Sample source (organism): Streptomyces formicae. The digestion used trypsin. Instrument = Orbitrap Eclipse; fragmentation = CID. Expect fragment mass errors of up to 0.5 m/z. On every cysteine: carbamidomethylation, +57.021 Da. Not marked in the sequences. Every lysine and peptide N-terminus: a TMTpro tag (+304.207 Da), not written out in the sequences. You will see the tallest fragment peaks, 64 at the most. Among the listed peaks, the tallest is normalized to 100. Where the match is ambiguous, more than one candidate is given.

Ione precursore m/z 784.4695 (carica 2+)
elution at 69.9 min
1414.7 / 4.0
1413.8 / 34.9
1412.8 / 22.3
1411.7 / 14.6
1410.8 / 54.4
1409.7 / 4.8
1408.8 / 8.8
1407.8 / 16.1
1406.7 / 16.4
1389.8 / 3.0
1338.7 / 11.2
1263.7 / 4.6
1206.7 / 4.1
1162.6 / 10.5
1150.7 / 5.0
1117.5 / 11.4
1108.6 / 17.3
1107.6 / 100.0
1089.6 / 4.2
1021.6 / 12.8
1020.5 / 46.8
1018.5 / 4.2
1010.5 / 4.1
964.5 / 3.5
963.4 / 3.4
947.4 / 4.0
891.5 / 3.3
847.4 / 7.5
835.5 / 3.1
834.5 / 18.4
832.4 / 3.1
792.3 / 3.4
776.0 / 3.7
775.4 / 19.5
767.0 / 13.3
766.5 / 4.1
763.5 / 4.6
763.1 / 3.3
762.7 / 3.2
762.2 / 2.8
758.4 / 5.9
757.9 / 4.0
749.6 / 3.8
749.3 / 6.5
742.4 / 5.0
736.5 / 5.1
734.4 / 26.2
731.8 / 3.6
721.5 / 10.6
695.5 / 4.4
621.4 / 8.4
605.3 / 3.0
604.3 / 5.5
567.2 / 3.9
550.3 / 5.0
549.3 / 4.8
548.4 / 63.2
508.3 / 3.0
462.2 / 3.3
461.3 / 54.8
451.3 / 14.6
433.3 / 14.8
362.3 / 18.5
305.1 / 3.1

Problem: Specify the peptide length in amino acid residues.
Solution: 9 residues long.

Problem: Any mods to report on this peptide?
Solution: No, none.

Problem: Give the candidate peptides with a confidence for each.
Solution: GVPYLGEPK (prob. 0.99)

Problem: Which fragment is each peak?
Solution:
m/z 362.3: b1
m/z 433.3: a2 or y1-H2O
m/z 451.3: y1
m/z 461.3: b2
m/z 462.2: b2 isotope
m/z 548.4: y2
m/z 549.3: y2 isotope
m/z 721.5: b4
m/z 734.4: y4
m/z 775.4: p-H2O++
m/z 834.5: b5
m/z 835.5: b5 isotope
m/z 847.4: y5
m/z 891.5: b6
m/z 1020.5: b7
m/z 1021.6: b7 isotope
m/z 1107.6: y7
m/z 1108.6: y7 isotope
m/z 1117.5: b8
m/z 1206.7: y8

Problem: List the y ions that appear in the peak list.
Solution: y1, y2, y4, y5, y7 and y8.

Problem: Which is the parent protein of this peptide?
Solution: Phage integrase family protein (KY5_2584, A0A291Q7M3), residues 250 to 258.

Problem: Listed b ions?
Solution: b1, b2, b4, b5, b6, b7 and b8.